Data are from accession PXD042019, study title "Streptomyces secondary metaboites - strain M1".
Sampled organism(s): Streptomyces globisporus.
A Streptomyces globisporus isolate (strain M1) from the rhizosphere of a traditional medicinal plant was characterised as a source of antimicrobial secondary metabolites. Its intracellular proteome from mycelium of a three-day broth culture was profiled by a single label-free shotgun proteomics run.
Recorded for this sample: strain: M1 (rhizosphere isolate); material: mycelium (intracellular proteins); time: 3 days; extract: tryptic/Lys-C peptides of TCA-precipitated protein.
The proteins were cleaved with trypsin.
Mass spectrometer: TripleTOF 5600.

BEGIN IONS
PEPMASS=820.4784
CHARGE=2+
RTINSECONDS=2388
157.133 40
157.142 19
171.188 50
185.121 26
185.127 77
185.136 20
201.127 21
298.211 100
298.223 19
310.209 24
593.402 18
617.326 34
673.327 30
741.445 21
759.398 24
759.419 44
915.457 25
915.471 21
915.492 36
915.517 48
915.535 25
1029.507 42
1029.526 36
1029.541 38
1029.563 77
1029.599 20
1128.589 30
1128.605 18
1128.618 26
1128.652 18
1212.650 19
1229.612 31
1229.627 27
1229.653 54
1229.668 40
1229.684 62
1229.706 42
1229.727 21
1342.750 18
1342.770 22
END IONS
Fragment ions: 157.133: a2 | 185.127: b2 | 298.211: b3 | 593.402: b6-H2O | 617.326: y6 | 759.419: y8 | 915.492: y10 | 1029.541: y11 | 1128.618: y12 | 1212.650: y13-NH3 | 1229.653: y13 | 1342.750: y14
Call: ALLLTVNGVAAGLRNTG 0.99
Mods: none; Theoretical neutral mass: 1638.9417 Da; Intensity explained: 37%; Cleavages seen: 8 of 16; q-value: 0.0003; Protein match: Phosphoenolpyruvate carboxylase (ppc, A0A927BHP2); Residues: 893-909; Precursor neutral mass: 1638.942 Da; Order not shown by the fragments: A1-L2, G8-V9, G12-G17